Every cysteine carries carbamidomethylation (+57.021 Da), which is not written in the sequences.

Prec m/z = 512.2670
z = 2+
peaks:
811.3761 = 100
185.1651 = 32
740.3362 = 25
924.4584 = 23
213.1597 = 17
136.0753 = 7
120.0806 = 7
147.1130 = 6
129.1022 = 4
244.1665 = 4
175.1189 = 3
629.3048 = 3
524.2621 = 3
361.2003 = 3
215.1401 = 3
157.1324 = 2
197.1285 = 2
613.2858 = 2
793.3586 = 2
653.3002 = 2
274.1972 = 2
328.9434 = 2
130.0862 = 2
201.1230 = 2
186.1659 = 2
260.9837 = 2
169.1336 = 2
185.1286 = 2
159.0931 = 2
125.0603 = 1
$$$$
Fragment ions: imm Y (136.0753), int. LA-CO (157.1324), imm W (159.0931), y1 (175.1189), int. LA (185.1286), a2 (185.1651), a2 M+1 (186.1659), b2 (213.1597), y2 (361.2003), y3 (524.2621), y4 (653.3002), y5 (740.3362), y6-H2O (793.3586), y6 (811.3761), y7 (924.4584)
Sequences that fit:
1. VLASEYWR (confidence 99%)
PTMs: none
Precursor mass error: +0.9 ppm
Share of listed intensity explained: 84%
Bond coverage: 7 of 7
Protein match: Histone-lysine N-methyltransferase, H3 lysine-79 specific (LOC113496303, A0A7E5VSL0)
Observed mass: 1022.519 Da

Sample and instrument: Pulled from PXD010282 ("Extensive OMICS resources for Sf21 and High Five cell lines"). Species in the dataset: Spodoptera frugiperda and Trichoplusia ni. Recorded for this sample: strain: High Five; material: cells; extract: tryptic peptides, high pH reversed-phase prefractionated; method: MaxQuant Andromeda peak list, HCD FTMS. The sample was digested using trypsin. Processing: isotope clusters collapsed and converted to charge 1; other peaks left as measured.